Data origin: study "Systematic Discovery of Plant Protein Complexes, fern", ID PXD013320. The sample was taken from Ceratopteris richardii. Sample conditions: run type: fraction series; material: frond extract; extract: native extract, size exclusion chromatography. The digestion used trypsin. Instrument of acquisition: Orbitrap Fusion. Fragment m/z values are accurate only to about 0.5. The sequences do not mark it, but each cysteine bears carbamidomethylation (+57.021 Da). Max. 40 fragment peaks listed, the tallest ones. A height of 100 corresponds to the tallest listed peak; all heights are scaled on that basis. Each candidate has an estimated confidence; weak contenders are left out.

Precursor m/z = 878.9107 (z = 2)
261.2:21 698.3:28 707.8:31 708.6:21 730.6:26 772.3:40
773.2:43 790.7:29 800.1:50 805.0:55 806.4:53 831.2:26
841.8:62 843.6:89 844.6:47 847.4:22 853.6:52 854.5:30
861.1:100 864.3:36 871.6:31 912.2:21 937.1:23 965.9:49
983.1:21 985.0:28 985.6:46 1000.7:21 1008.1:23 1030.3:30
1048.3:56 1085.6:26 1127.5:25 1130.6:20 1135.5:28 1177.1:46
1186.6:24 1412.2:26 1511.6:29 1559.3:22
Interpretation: VM(ox)TPAEQLVYAM(ox)DEK
How sure: 0.60
Runners-up: n/a
Neutral mass: 1755.807 Da
Labelled peaks:
* 772.3 = y6
* 773.2 = b7
* 871.6 = y7
* 985.6 = b9
* 1130.6 = b10-H2O